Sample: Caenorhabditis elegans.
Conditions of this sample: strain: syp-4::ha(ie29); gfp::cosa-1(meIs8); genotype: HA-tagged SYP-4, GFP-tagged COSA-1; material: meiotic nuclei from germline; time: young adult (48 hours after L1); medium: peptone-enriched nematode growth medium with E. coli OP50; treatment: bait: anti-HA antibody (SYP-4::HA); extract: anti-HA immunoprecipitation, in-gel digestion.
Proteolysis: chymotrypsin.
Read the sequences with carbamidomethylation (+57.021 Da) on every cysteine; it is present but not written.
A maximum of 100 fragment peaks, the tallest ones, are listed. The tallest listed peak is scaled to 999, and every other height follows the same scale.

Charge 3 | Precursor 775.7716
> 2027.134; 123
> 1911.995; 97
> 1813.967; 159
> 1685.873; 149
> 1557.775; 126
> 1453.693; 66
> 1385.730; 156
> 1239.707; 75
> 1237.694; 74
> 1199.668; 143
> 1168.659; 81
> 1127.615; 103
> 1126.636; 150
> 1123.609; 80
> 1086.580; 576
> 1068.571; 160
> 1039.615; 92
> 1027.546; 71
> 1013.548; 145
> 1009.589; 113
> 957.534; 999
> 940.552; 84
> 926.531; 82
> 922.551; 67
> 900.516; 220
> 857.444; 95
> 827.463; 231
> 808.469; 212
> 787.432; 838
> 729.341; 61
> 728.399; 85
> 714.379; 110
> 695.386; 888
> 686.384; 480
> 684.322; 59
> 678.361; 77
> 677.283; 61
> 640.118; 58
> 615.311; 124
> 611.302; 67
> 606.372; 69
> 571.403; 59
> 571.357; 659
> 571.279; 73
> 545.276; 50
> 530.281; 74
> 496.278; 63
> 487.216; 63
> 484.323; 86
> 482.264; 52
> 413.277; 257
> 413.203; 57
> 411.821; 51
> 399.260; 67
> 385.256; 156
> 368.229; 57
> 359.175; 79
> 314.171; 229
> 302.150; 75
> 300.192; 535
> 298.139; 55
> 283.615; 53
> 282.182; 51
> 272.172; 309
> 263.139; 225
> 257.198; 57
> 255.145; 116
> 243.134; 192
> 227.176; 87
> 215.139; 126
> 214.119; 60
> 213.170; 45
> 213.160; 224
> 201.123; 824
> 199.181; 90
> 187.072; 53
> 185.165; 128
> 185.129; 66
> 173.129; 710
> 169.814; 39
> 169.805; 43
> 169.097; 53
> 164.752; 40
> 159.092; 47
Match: SLVIVKKGDGEIEGLTDSVLPR (99%)
PTMs: none
Chemical formula: C102H177N27O34
Calculated mass: 2324.2951 Da
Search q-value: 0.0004
From protein: Small ribosomal subunit protein eS6 (rps-6, Q9NEN6)
Protein positions: 110-131
Organism: Caenorhabditis elegans
Cleavage: one end was not made by the enzyme
Residues the ladder does not order: S1-L2, G8-D9, G10-E11, P21-R22
Ion assignments: a2 (173.129) | int LV-CO (185.165) | int GE (187.072) | b2 (201.123) | int LV (213.160) | int LT (215.139) | int EI (243.134) | y2-NH3 (255.145) | int KK (257.198) | y2 (272.172) | b3-H2O (282.182) | b3 (300.192) | y3-NH3 (368.229) | y3 (385.256) | b4 (413.277) | y4 (484.323) | y5 (571.357) | y6 (686.384) | y7 (787.432) | y8 (900.516) | y9 (957.534) | y10-H2O (1068.571) | y10 (1086.580) | y11 (1199.668) | y13 (1385.730) | y15 (1557.775) | y16 (1685.873) | y17 (1813.967)